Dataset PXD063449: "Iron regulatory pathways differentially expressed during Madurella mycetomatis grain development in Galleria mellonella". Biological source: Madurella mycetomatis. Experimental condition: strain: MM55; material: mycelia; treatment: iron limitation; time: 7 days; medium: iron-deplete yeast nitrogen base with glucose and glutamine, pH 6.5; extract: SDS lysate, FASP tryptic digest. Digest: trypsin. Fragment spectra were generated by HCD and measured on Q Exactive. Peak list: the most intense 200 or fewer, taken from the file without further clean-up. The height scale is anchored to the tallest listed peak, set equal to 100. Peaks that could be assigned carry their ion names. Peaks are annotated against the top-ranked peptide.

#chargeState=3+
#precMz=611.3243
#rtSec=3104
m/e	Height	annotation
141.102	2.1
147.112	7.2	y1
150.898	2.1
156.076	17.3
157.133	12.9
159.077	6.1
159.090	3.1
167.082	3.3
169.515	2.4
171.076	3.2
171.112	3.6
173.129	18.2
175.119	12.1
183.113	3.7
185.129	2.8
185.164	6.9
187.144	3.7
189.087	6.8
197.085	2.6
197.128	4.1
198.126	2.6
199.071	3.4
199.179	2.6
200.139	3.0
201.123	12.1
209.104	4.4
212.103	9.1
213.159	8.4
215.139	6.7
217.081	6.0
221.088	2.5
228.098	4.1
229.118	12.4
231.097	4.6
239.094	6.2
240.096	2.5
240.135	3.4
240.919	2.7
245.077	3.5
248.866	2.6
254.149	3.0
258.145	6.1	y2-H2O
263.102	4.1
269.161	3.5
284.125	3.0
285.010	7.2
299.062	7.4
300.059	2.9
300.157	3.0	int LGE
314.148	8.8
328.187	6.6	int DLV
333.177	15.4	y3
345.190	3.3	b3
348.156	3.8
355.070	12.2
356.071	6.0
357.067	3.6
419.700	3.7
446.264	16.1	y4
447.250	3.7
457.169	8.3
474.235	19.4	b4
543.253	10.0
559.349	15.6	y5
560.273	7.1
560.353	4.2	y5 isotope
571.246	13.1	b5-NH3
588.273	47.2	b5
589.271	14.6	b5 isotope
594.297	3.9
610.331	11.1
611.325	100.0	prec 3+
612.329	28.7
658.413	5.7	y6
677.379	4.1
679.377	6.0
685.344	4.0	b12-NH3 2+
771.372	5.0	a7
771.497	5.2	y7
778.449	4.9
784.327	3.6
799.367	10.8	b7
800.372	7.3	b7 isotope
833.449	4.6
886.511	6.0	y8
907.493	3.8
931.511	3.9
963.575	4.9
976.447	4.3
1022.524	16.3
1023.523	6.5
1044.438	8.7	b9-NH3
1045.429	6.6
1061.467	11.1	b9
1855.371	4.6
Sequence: RSTENPNFDLVILGEK (firm, 99%)
Modifications: none | Elemental formula: C80H130N22O27 | Calculated monoisotopic mass: 1830.9476 Da | Precursor mass error: +1.9 ppm | From protein: ATP synthase subunit gamma (MMYC01_200549, A0A175WGP4) | Position in protein: 121-136 | Stretches of unproven order: R1-T3, P6-N7, G14-E15